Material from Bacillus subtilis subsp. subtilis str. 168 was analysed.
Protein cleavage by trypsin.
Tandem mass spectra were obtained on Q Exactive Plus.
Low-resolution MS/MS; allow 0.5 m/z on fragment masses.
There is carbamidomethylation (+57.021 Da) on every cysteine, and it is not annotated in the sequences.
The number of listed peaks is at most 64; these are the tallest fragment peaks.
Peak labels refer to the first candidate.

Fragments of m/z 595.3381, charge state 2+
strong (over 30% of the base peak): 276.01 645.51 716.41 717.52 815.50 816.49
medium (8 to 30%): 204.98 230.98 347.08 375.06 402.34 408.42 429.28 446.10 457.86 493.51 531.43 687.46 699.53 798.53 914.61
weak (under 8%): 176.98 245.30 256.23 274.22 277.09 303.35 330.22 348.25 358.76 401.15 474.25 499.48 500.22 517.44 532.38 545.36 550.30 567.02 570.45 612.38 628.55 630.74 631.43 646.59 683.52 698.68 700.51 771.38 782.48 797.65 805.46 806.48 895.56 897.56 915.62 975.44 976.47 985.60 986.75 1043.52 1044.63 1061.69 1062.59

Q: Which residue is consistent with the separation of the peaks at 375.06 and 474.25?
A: Between the peaks lies a gap of 99.19, matching valine (V), for which the residue mass is 99.07.

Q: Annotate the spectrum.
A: {"y2 +RK": 303.35, "y3 +V": 402.34, "y4 +E": 531.43, "y5 +N": 645.51, "y6 +A": 716.41, "y6 2+": 358.76, "y7 +V": 815.50, "y7 2+": 408.42, "y8 +V": 914.61, "y8 2+": 457.86, "y9 +A": 985.60, "y9 2+": 493.51, "y10 2+ +F": 567.02, "b2 +GF": 204.98, "b3 +A": 276.01, "b4 +V": 375.06, "b5 +V": 474.25, "b6 +A": 545.36, "b10": 1043.52, "y6-NH3": 699.53, "y7-NH3": 798.53, "y8-NH3": 897.56, "b8-NH3": 771.38, "a2": 176.98, "a4": 347.08, "a7": 631.43, "y4 isotope": 532.38, "y5 isotope": 646.59, "y6-NH3 isotope": 700.51, "y6 isotope": 717.52, "y7 isotope": 816.49, "y8 isotope": 915.62, "y9 isotope": 986.75, "b10 isotope": 1044.63}

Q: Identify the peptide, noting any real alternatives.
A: GFAVVANEVRK
Chance of being right: 99%
Lower-ranked matches: none close

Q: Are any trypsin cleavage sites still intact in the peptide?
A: 1 left uncut: after R10.